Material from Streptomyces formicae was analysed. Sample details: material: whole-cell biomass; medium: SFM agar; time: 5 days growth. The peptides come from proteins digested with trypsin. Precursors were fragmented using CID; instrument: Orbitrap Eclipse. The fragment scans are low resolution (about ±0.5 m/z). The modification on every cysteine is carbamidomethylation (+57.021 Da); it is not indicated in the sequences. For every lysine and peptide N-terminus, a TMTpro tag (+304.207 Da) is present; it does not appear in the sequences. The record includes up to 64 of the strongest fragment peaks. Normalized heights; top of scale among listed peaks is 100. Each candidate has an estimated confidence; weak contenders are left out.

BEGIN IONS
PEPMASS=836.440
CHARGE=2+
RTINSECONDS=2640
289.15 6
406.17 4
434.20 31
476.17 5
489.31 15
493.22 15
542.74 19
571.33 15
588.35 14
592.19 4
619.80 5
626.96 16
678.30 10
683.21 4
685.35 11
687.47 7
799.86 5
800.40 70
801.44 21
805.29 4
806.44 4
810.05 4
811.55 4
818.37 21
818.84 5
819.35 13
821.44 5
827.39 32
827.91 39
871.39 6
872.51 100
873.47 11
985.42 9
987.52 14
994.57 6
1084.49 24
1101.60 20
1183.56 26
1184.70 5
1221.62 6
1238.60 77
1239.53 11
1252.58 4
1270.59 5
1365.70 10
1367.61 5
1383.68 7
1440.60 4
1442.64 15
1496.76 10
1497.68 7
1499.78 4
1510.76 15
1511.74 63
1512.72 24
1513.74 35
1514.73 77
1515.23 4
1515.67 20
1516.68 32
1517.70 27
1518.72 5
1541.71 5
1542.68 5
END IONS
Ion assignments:
- y9+, 872.51
- y12+, 1238.60
- b4+, 800.40
- prec-H2O++, 827.91
- b1+, 434.20
- b8+, 1183.56
- b7+, 1084.49
- y8+, 801.44
- y11+, 1101.60
- b2+, 571.33
- b6++, 493.22
- y5+, 489.31
- y6+, 588.35
- y10+, 987.52
- y12+ iso1, 1239.53
- y9+ iso1, 873.47
- b3+, 685.35
- b10-H2O+, 1365.70
- b6+, 985.42
- y7+, 687.47
- b10+, 1383.68
- y12-NH3+, 1221.62
- y3+, 289.15
- b5+, 871.39
- y12++, 619.80
- b9+, 1270.59
- b8+ iso1, 1184.70
- b9-H2O+, 1252.58
- b11+, 1440.60
- a1+, 406.17
Likeliest peptide: EHNDANVVSIGGR
Estimated probability: 99%
Next best: none
PTMs: only the fixed ones
Chemical formula: C63[13C]7H115N21[15N]2O24
Calculated mass: 1670.8661 Da
Share of listed intensity explained: 54%
Cleavages seen: 11 of 12
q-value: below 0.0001
Protein match: Ribose-5-phosphate isomerase B (KY5_2756c, A0A291Q8M2)
Residues: 98-110
Species: Streptomyces formicae
Neutral mass: 1670.865 Da